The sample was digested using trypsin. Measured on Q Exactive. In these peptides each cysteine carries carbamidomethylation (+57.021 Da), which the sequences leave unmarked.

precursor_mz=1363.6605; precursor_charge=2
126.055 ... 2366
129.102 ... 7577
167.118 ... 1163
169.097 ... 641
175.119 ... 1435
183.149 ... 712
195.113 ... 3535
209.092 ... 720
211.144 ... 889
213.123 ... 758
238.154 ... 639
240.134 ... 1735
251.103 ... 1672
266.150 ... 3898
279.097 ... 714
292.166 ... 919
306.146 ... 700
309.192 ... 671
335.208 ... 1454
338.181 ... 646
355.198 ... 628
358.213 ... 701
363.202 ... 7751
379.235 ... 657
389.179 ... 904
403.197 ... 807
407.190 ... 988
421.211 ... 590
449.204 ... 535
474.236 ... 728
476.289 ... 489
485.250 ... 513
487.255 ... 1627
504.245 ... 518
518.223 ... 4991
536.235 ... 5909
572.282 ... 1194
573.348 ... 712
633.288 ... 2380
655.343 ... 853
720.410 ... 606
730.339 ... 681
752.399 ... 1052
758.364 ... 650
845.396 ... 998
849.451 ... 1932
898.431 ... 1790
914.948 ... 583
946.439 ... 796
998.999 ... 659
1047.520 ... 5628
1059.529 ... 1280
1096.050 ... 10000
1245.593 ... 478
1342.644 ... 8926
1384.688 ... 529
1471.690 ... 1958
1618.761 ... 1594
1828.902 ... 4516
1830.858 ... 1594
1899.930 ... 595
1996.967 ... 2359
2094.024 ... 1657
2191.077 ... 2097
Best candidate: DYKEPPPAPLFEPGELTSWSFYR (confidence 0.99)
Chemical formula: C130H180N28O37
Monoisotopic mass: 2725.3064 Da
Precursor error: +0.0 ppm
Intensity explained: 80%
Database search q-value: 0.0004
Protein: Plasma membrane major intrinsic protein (PIP1, Q1PCE6)
Location: 29-51
Observed mass: 2725.306 Da
Peak assignments: [(175.119, "y1 +R"), (338.181, "y2 +Y"), (485.250, "y3 +F"), (572.282, "y4 +S"), (758.364, "y5 +W"), (845.396, "y6 +S"), (946.439, "y7 +T"), (1059.529, "y8 +L"), (1245.593, "y10 +GE"), (1342.644, "y11 +P"), (1471.690, "y12 +E"), (1618.761, "y13 +F"), (1828.902, "y15 +PL"), (914.948, "y15²⁺"), (1899.930, "y16 +A"), (1996.967, "y17 +P"), (998.999, "y17²⁺"), (2094.024, "y18 +P"), (1047.520, "y18²⁺"), (2191.077, "y19 +P"), (1096.050, "y19²⁺"), (279.097, "b2 +DY"), (407.190, "b3 +K"), (536.235, "b4 +E"), (633.288, "b5 +P"), (730.339, "b6 +P"), (898.431, "b8 +PA"), (1384.688, "b12"), (389.179, "b3-H2O"), (518.223, "b4-H2O"), (251.103, "a2"), (167.118, "int. PP-CO"), (169.097, "int. PA"), (183.149, "int. PL-CO"), (195.113, "int. PP"), (211.144, "int. PL"), (266.150, "int. PPA"), (292.166, "int. YK"), (355.198, "int. KEP"), (358.213, "int. PLF"), (363.202, "int. PPPA"), (379.235, "int. PAPL"), (403.197, "int. YKE-H2O"), (421.211, "int. YKE"), (476.289, "int. PPAPL"), (487.255, "int. PLFE"), (655.343, "int. PAPLFE")]